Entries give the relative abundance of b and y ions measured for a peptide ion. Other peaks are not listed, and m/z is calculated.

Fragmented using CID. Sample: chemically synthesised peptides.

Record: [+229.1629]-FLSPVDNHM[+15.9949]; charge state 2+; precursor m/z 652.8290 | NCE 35
303.112 148 y2+
364.655 37 y6++
377.239 74 b1+
417.155 296 y3+
490.323 148 b2+
532.182 111 y4+
570.306 851 b8++
577.355 296 b3+
728.303 111 y6+
773.476 259 b5+
815.335 74 y7+
888.503 999 b6+
928.419 74 y8+
1002.546 740 b7+
1139.605 111 b8+

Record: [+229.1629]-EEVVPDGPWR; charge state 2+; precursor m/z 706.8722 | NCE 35
359.213 30 b1+
488.255 70 b2+
515.273 999 y4+
587.324 120 b3+
686.392 260 b4+
727.352 40 y6+
826.421 30 y7+
898.472 839 b6+
925.489 40 y8+
955.493 10 b7+
1054.532 30 y9+

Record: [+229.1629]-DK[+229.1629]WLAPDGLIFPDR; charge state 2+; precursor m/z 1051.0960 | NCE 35
345.197 20 b1+
387.199 20 y3+
534.267 40 y4+
642.871 20 b7++
647.351 10 y5+
702.455 50 b2+
727.924 80 b9++
784.466 30 b10++
817.457 999 y7+
858.000 50 b11++
879.001 480 y13++
888.534 110 b3+
932.484 20 y8+
964.040 50 b13++
1001.618 180 b4+
1029.536 210 y9+
1072.656 220 b5+
1100.573 140 y10+
1213.658 80 y11+
1284.735 789 b7+
1341.757 10 b8+
1399.737 60 y12+
1454.841 30 b9+
1567.925 70 b10+
1714.993 50 b11+
1756.995 40 y13+
1927.073 140 b13+

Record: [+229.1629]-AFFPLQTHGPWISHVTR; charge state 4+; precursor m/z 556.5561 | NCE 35
175.119 20 y1+
256.651 90 y4++
276.167 50 y2+
300.167 90 y5++
301.207 20 b1+
356.709 10 y6++
375.235 180 y3+
397.212 100 y10+++
430.895 90 y11+++
448.276 160 b2+
449.748 40 y7++
473.581 80 y12+++
498.275 70 y8++
511.276 40 y13+++
512.294 240 y4+
526.785 360 y9++
543.627 170 y14+++
586.327 100 b8++
592.650 20 y15+++
595.344 999 b3+
599.326 310 y5+
614.837 50 b9++
616.996 220 b14+++
641.672 40 y16+++
645.839 350 y11++
650.019 60 b15+++
663.364 40 b10++
683.702 40 b16+++
692.397 110 b4+
709.868 220 y12++
712.410 80 y6+
756.404 470 b11++
766.410 60 y13++
805.481 170 b5+
812.945 200 b12++
814.936 140 y14++
856.462 100 b13++
898.489 20 y7+
933.540 50 b6+
995.542 50 y8+
1034.587 40 b7+
1052.564 80 y9+

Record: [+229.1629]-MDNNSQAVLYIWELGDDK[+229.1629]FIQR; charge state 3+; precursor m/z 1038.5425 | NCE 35
303.178 14 y2+
361.211 82 b1+
416.262 41 y3+
460.798 999 y5++
476.238 356 b2+
518.311 794 y6++
563.330 82 y4+
575.825 55 y7++
590.281 205 b3+
604.335 123 y8++
660.877 356 y9++
704.323 219 b4+
725.399 96 y10++
791.356 164 b5+
818.438 315 y11++
874.980 164 y12++
919.414 274 b6+
920.588 561 y5+
956.512 260 y13++
990.451 616 b7+
1013.054 150 y14++
1062.588 82 y15++
1089.520 588 b8+
1150.642 164 y7+
1162.136 41 y17++
1202.604 465 b9+
1205.652 150 y18++
1207.663 630 y8+
1262.673 96 y19++
1276.149 82 b18++
1319.695 479 y20++
1320.747 698 y9+
1349.683 137 b19++
1365.667 329 b10+
1377.208 55 y21++
1406.225 55 b20++
1449.790 233 y10+
1470.254 233 b21++
1478.751 794 b11+
1635.869 315 y11+
1664.830 55 b12+
1748.953 123 y12+
1793.873 68 b13+
1906.957 27 b14+
1912.017 82 y13+

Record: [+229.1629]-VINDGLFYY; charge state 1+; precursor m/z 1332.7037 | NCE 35
442.323 80 b2+
556.366 90 b3+
671.393 989 b4+
728.414 230 b5+
841.498 609 b6+
988.567 999 b7+
1004.472 20 y8+
1151.630 949 b8+

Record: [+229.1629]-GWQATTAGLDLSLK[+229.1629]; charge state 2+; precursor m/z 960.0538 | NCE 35
287.192 40 b1+
376.276 250 y1+
473.271 160 b2+
489.360 160 y2+
573.850 80 y9++
576.392 230 y3+
601.330 390 b3+
672.367 280 b4+
689.476 999 y4+
773.414 240 b5+
804.503 240 y5+
816.962 10 y13++
874.462 240 b6+
917.587 120 y6+
945.499 180 b7+
974.608 320 y7+
1002.521 170 b8+
1045.646 260 y8+
1115.605 160 b9+
1146.693 260 y9+
1230.632 779 b10+
1247.741 290 y10+
1318.778 230 y11+
1343.716 130 b11+
1430.748 130 b12+
1446.837 80 y12+
1543.832 50 b13+
1632.916 30 y13+

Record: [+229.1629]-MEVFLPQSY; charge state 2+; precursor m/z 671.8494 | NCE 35
269.113 50 y2+
490.253 10 b2+
494.225 919 y4+
589.322 50 b3+
607.309 100 y5+
736.390 120 b4+
754.377 30 y6+
849.474 999 b5+
853.445 10 y7+
1074.586 90 b7+

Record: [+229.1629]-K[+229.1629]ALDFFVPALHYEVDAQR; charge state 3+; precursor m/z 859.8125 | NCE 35
329.736 20 b2++
359.180 20 y6++
374.215 150 y3+
386.278 40 b3++
440.712 20 y7++
443.792 330 b4++
489.242 50 y4+
509.241 90 y8++
517.326 300 b5++
565.783 50 y9++
587.428 60 b1+
588.310 80 y5+
590.860 490 b6++
601.302 20 y10++
640.394 999 b7++
649.828 649 y11++
658.465 60 b2+
688.921 100 b8++
699.362 90 y12++
717.353 230 y6+
724.439 440 b9++
771.549 70 b3+
772.896 80 y13++
780.981 210 b10++
846.431 100 y14++
849.511 80 b11++
880.416 340 y7+
886.576 150 b4+
903.944 20 y15++
931.042 150 b12++
960.486 40 y16++
995.564 80 b13++
996.005 90 y17++
1017.475 300 y8+
1033.645 60 b5+
1045.098 50 b14++
1102.611 330 b15++
1130.559 70 y9+
1138.130 60 b16++
1180.713 120 b6+
1201.596 130 y10+
1279.781 290 b7+
1298.649 609 y11+
1376.834 20 b8+
1397.717 40 y12+
1447.871 30 b9+
1544.786 50 y13+
1560.955 70 b10+
1691.854 30 y14+

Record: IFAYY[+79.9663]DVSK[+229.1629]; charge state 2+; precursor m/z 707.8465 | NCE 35
261.160 130 b2+
332.197 150 b3+
376.276 500 y1+
460.720 10 y5++
463.308 999 y2+
495.260 50 b4+
542.252 400 y6++
562.376 180 y3+
577.770 789 y7++
651.304 170 y8++
677.403 410 y4+
738.290 120 b5+
853.317 120 b6+
920.433 440 y5+
952.385 360 b7+
1039.417 170 b8+
1083.496 380 y6+
1154.533 240 y7+